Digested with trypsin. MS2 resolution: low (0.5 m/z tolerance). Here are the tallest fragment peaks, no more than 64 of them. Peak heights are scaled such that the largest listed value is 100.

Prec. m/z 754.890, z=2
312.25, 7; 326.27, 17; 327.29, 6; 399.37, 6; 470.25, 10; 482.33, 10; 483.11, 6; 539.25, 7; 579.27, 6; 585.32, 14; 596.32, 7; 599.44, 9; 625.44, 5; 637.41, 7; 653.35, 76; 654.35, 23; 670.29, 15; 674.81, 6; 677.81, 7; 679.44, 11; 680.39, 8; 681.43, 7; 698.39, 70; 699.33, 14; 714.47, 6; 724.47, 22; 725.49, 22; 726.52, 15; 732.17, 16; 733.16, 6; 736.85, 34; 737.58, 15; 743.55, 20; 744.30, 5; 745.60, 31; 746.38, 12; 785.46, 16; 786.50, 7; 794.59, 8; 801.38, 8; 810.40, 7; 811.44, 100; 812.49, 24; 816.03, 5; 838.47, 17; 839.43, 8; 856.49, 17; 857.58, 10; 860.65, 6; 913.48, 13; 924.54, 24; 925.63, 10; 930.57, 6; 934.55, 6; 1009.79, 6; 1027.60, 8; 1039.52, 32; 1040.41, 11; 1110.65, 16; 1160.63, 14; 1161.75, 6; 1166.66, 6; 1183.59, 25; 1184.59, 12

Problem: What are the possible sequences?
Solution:
1. AVDLADISAGNGVVAH (confidence 99%)

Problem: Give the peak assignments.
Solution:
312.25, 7 ?; 326.27, 17 y3; 327.29, 6 ?; 399.37, 6 b4; 470.25, 10 b5; 482.33, 10 y5; 483.11, 6 ?; 539.25, 7 ?; 579.27, 6 y6-17; 585.32, 14 b6; 596.32, 7 y6; 599.44, 9 ?; 625.44, 5 ?; 637.41, 7 ?; 653.35, 76 y7; 654.35, 23 y7 13C; 670.29, 15 ?; 674.81, 6 ?; 677.81, 7 ?; 679.44, 11 ?; 680.39, 8 ?; 681.43, 7 ?; 698.39, 70 b7; 699.33, 14 b7 13C; 714.47, 6 ?; 724.47, 22 y8; 725.49, 22 ?; 726.52, 15 ?; 732.17, 16 ?; 733.16, 6 ?; 736.85, 34 ?; 737.58, 15 ?; 743.55, 20 ?; 744.30, 5 ?; 745.60, 31 precursor-18^2; 746.38, 12 ?; 785.46, 16 b8; 786.50, 7 b8 13C; 794.59, 8 ?; 801.38, 8 ?; 810.40, 7 ?; 811.44, 100 y9; 812.49, 24 y9 13C; 816.03, 5 ?; 838.47, 17 b9-18; 839.43, 8 b9-18 13C; 856.49, 17 b9; 857.58, 10 b9 13C; 860.65, 6 ?; 913.48, 13 b10; 924.54, 24 y10; 925.63, 10 y10 13C; 930.57, 6 ?; 934.55, 6 ?; 1009.79, 6 ?; 1027.60, 8 b11; 1039.52, 32 y11; 1040.41, 11 y11 13C; 1110.65, 16 y12; 1160.63, 14 ?; 1161.75, 6 ?; 1166.66, 6 b13-17; 1183.59, 25 b13; 1184.59, 12 b13 13C

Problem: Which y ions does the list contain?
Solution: y3, y5, y6, y7, y8, y9, y10, y11 and y12.

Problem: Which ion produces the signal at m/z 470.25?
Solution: m/z 470.25: b5, the first 5 residues (AVDLA), charge 1+.